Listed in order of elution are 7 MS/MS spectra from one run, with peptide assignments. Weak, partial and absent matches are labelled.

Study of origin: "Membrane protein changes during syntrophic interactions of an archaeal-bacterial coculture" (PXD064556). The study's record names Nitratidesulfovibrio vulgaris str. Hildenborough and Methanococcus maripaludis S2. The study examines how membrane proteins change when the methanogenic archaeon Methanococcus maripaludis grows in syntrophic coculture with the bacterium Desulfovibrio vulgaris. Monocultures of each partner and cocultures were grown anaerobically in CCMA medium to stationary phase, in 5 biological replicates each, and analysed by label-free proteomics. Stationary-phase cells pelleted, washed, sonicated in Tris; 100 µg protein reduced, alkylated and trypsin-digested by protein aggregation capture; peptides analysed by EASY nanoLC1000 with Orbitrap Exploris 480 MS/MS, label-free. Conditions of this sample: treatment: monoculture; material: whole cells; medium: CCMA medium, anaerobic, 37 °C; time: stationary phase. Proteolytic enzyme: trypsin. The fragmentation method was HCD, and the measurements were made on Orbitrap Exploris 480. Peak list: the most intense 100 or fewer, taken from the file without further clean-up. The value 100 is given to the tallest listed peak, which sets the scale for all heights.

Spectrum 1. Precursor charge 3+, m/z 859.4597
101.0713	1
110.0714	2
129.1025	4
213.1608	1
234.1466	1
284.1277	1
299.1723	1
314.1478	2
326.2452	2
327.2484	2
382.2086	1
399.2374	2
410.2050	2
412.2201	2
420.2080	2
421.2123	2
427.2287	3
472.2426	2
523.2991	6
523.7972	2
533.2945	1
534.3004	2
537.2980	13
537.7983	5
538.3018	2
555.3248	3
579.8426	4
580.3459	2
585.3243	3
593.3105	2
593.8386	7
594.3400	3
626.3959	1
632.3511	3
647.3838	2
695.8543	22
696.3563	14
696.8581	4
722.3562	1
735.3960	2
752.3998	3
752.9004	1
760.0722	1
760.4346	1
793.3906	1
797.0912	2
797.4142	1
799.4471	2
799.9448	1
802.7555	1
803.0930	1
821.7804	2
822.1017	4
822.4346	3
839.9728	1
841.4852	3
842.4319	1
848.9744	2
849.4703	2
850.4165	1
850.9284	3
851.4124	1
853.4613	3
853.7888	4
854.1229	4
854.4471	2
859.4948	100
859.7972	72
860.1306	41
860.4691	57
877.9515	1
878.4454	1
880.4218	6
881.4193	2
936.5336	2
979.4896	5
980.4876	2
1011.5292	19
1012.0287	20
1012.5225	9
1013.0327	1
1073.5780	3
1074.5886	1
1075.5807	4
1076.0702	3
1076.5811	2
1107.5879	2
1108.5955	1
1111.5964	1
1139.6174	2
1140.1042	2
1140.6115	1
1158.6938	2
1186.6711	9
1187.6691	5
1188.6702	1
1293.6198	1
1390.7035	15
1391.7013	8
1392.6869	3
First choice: IGQGAKPGIGGHLPGEKVSAEVSMTR (confidence 0.99)
Precursor mass error: +1.2 ppm | Order not shown by the fragments: I1-G2, G4-A5, P7-I9, P14-E16, V22-R26
Peak annotations: 593.3105 -> y5, 722.3562 -> y6, 793.3906 -> y7, 880.4218 -> y8, 979.4896 -> y9, 1107.5879 -> y10, 1390.7035 -> y13, 695.8543 -> y13^2, 752.3998 -> y14^2, 877.9515 -> y17^2, 1011.5292 -> y20^2, 1075.5807 -> y21^2, 1139.6174 -> y23^2, 760.0722 -> y23^3, 802.7555 -> y24^3, 299.1723 -> b3, 427.2287 -> b5, 555.3248 -> b6, 936.5336 -> b11, 1073.5780 -> b12, 537.2980 -> b12^2, 1186.6711 -> b13, 593.8386 -> b13^2, 735.3960 -> b16^2, 799.4471 -> b17^2, 848.9744 -> b18^2, 410.2050 -> b5-NH3, 585.3243 -> b13-NH3^2, 839.9728 -> b18-H2O^2, 399.2374 -> a5, 853.4613 -> precursor-H2O^3, 284.1277 -> int. PGE, 314.1478 -> int. GQGA, 382.2086 -> int. PGIGG, 412.2201 -> int. PGEK, 101.0713 -> imm(Q), 110.0714 -> imm(H), 537.7983 -> b12^2+i, 538.3018 -> b12^2+2i, 594.3400 -> b13^2+i, 696.3563 -> y13^2+i, 696.8581 -> y13^2+2i, 752.9004 -> y14^2+i, 799.9448 -> b17^2+i, 803.0930 -> y24^3+i, 849.4703 -> b18^2+i, 853.7888 -> precursor-H2O^3+i, 854.1229 -> precursor-H2O^3+2i, 878.4454 -> y17^2+i, 881.4193 -> y8+i, 980.4876 -> y9+i, 1012.0287 -> y20^2+i, 1012.5225 -> y20^2+2i, 1013.0327 -> y20^2+3i, 1074.5886 -> b12+i, 1108.5955 -> y10+i, 1187.6691 -> b13+i, 1188.6702 -> b13+2i, 1391.7013 -> y13+i

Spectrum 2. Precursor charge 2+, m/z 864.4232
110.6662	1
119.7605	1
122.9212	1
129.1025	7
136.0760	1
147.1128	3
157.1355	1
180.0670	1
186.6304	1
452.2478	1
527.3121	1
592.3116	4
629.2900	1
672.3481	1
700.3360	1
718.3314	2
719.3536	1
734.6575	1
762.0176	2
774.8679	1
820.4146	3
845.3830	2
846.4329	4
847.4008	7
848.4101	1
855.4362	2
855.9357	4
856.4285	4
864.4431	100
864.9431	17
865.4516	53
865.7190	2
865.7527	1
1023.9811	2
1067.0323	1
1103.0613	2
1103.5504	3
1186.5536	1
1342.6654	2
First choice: no reliable match

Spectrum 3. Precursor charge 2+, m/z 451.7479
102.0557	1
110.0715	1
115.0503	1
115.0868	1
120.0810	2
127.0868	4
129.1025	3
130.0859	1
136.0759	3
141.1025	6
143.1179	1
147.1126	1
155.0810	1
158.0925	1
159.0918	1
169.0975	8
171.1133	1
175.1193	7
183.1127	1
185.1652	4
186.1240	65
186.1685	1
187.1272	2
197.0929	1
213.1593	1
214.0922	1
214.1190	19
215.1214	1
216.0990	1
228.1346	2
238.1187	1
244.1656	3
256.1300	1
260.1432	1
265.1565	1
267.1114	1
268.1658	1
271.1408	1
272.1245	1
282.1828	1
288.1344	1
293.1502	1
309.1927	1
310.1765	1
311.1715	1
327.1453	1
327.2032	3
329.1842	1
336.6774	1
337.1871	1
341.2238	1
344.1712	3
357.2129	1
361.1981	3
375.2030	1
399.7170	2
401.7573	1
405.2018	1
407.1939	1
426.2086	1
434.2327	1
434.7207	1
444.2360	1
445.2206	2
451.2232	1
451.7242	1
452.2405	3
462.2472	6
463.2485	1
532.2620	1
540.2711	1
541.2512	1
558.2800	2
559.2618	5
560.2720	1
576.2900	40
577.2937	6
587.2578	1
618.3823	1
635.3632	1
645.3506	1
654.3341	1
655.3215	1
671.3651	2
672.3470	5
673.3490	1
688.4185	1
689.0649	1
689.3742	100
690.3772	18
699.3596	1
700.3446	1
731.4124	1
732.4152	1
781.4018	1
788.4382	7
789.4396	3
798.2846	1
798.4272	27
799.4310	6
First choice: NLVNSVEK (confidence 0.50)
Peak annotations: 147.1126 -> y1, 462.2472 -> y4, 576.2900 -> y5, 788.4382 -> y7, 228.1346 -> b2, 327.2032 -> b3, 129.1025 -> y1-H2O, 130.0859 -> y1-NH3, 357.2129 -> y3-H2O, 444.2360 -> y4-H2O, 445.2206 -> y4-NH3, 558.2800 -> y5-H2O, 559.2618 -> y5-NH3, 329.1842 -> y6-H2O^2, 309.1927 -> b3-H2O, 310.1765 -> b3-NH3, 102.0557 -> imm(E), 463.2485 -> y4+i, 577.2937 -> y5+i, 789.4396 -> y7+i

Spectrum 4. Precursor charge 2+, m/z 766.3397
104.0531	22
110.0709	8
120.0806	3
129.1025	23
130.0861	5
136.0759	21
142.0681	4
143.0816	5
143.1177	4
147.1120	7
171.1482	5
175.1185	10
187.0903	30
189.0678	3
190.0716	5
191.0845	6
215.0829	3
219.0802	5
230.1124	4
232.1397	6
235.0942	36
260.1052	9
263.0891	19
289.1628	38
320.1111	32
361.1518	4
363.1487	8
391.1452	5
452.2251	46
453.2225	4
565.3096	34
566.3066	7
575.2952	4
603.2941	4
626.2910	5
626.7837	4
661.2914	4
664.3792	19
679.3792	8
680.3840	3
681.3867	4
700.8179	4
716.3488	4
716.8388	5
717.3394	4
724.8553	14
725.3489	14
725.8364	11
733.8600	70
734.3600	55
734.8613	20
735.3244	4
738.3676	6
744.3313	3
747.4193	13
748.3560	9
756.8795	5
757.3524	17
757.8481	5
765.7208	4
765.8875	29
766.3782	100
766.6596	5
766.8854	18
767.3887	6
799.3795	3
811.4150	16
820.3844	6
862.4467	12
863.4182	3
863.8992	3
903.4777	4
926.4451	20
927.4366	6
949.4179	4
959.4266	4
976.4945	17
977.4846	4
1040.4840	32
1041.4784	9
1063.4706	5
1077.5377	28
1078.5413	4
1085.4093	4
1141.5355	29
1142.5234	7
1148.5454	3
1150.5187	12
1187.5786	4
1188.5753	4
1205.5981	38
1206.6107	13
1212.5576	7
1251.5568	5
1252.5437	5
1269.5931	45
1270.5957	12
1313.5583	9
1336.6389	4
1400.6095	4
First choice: MMGATNDM[Oxidation]VLYGGR (confidence 0.99)
Precursor mass error: +1.3 ppm | Order not shown by the fragments: none
Peak annotations: 175.1185 -> y1, 232.1397 -> y2, 289.1628 -> y3, 452.2251 -> y4, 565.3096 -> y5, 664.3792 -> y6, 811.4150 -> y7, 926.4451 -> y8, 1040.4840 -> y9, 1141.5355 -> y10, 1212.5576 -> y11, 1269.5931 -> y12, 700.8179 -> y13^2, 263.0891 -> b2, 320.1111 -> b3, 391.1452 -> b4, 747.4193 -> y7-CH4SO, 862.4467 -> y8-CH4SO, 1077.5377 -> y10-CH4SO, 1205.5981 -> y12-CH4SO, 626.2910 -> y12-H2O^2, 626.7837 -> y12-NH3^2, 1336.6389 -> y13-CH4SO, 235.0942 -> a2, 189.0678 -> int. MG, 230.1124 -> int. GAT, 260.1052 -> int. MGA, 361.1518 -> int. MGAT, 104.0531 -> imm(M), 136.0759 -> imm(Y), 1041.4784 -> y9+i, 1078.5413 -> y10-CH4SO+i, 1206.6107 -> y12-CH4SO+i, 1270.5957 -> y12+i

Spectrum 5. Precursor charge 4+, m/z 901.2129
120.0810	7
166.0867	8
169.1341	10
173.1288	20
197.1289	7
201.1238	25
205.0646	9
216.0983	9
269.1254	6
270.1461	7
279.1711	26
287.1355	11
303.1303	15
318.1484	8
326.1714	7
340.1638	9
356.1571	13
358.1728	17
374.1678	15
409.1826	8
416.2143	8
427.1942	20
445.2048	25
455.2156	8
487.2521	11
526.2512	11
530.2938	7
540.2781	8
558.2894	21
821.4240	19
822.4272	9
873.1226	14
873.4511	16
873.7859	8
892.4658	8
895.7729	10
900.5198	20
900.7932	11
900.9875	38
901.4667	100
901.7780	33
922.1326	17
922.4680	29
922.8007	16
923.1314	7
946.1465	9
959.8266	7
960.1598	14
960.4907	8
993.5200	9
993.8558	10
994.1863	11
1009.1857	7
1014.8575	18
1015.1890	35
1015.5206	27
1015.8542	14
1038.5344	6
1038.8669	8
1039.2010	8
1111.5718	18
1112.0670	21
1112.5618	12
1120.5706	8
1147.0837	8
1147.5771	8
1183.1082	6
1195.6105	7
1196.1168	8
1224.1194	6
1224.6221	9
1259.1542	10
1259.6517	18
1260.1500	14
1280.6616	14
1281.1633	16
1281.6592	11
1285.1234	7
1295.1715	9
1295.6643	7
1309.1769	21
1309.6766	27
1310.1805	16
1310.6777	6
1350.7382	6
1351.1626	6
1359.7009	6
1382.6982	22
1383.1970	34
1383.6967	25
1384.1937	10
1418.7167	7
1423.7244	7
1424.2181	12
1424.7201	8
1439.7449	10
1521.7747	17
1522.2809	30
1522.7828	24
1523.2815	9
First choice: no reliable match

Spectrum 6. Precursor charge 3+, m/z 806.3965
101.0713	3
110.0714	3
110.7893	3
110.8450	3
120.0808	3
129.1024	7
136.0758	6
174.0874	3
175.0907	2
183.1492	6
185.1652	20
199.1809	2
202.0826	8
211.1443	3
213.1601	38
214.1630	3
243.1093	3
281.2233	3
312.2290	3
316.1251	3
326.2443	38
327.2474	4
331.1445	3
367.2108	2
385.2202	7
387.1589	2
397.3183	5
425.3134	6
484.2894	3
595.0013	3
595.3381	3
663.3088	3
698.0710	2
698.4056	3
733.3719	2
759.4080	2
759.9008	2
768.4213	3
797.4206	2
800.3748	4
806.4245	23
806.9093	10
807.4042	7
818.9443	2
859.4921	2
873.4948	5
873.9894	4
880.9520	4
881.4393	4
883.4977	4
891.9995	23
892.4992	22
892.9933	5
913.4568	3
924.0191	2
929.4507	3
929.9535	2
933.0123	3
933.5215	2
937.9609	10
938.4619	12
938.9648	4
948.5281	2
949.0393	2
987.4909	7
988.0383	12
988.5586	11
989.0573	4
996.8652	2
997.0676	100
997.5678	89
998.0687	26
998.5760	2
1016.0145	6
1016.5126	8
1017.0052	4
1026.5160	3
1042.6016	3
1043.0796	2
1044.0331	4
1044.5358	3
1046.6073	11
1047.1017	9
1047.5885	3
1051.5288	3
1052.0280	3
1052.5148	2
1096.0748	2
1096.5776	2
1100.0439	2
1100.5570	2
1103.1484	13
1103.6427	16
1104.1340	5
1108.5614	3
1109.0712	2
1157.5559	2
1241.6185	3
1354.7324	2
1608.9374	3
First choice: AMQIVYNTEDLKDYMREAVK (confidence 0.50)
Peak annotations: 367.2108 -> y6^2, 937.9609 -> y15^2, 987.4909 -> y16^2, 1044.0331 -> y17^2, 331.1445 -> b3, 129.1024 -> y1-H2O, 929.4507 -> y15-NH3^2, 101.0713 -> imm(Q), 136.0758 -> imm(Y), 929.9535 -> y15-NH3^2+i, 938.4619 -> y15^2+i, 938.9648 -> y15^2+2i, 1044.5358 -> y17^2+i
Looks chimeric with: IVLVPIPNETARLEIFKVHTK, 3+, precursor 806.48. Ions: 213.1601 -> b2, 326.2443 -> b3, 385.2202 -> y3, 425.3134 -> b4, 484.2894 -> y4

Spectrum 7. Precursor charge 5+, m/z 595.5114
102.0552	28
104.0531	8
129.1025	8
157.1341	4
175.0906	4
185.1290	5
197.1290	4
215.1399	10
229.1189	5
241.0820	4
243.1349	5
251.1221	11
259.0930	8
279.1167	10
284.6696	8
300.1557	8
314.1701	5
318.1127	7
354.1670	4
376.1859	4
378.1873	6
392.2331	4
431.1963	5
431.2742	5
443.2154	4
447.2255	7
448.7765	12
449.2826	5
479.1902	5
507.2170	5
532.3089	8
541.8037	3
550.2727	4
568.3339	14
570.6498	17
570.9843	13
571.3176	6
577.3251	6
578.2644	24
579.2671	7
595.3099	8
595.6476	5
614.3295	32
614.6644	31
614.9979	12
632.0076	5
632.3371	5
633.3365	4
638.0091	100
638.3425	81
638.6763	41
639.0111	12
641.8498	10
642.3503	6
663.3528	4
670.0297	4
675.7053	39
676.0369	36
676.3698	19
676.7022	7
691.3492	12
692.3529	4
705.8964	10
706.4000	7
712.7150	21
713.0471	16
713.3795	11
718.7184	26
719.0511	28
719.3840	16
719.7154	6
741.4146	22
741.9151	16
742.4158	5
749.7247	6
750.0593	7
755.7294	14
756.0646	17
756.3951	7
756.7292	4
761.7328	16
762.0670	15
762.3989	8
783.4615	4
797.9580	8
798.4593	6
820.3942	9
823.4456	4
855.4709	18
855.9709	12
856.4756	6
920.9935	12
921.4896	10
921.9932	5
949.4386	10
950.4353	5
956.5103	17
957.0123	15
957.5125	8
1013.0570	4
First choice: MFVEALEEIAMDIAKEAADLSKHAGRK (confidence 0.99)
Precursor mass error: +3.6 ppm | Order not shown by the fragments: M1-F2, E4-A5, A18-D19, S21-K22, A24-K27
Peak annotations: 431.2742 -> y4, 568.3339 -> y5, 284.6696 -> y5^2, 783.4615 -> y7, 392.2331 -> y7^2, 448.7765 -> y8^2, 541.8037 -> y10^2, 577.3251 -> y11^2, 641.8498 -> y12^2, 705.8964 -> y13^2, 741.4146 -> y14^2, 797.9580 -> y15^2, 532.3089 -> y15^3, 855.4709 -> y16^2, 570.6498 -> y16^3, 920.9935 -> y17^2, 614.3295 -> y17^3, 956.5103 -> y18^2, 638.0091 -> y18^3, 1013.0570 -> y19^2, 675.7053 -> y19^3, 718.7184 -> y20^3, 761.7328 -> y21^3, 279.1167 -> b2, 378.1873 -> b3, 578.2644 -> b5, 691.3492 -> b6, 820.3942 -> b7, 949.4386 -> b8, 129.1025 -> y1-H2O, 251.1221 -> a2, 550.2727 -> a5, 663.3528 -> a6, 157.1341 -> int. AL-CO, 185.1290 -> int. AL, 215.1399 -> int. LE-CO, 229.1189 -> int. VE, 241.0820 -> int. EE-H2O, 243.1349 -> int. LE, 259.0930 -> int. EE, 300.1557 -> int. VEA, 314.1701 -> int. EAL, 318.1127 -> int. AMD, 376.1859 -> int. FVE, 431.1963 -> int. IAMD, 443.2154 -> int. EALE, 447.2255 -> int. FVEA, 102.0552 -> imm(E), 104.0531 -> imm(M), 449.2826 -> y8^2+i, 570.9843 -> y16^3+i, 571.3176 -> y16^3+2i, 579.2671 -> b5+i, 614.6644 -> y17^3+i, 614.9979 -> y17^3+2i, 638.3425 -> y18^3+i, 638.6763 -> y18^3+2i, 639.0111 -> y18^3+3i, 642.3503 -> y12^2+i, 676.0369 -> y19^3+i, 676.3698 -> y19^3+2i, 676.7022 -> y19^3+3i, 692.3529 -> b6+i, 706.4000 -> y13^2+i, 719.0511 -> y20^3+i, 719.3840 -> y20^3+2i, 719.7154 -> y20^3+3i, 741.9151 -> y14^2+i, 742.4158 -> y14^2+2i, 762.0670 -> y21^3+i, 762.3989 -> y21^3+2i, 798.4593 -> y15^2+i, 855.9709 -> y16^2+i, 856.4756 -> y16^2+2i, 921.4896 -> y17^2+i, 921.9932 -> y17^2+2i, 950.4353 -> b8+i, 957.0123 -> y18^2+i, 957.5125 -> y18^2+2i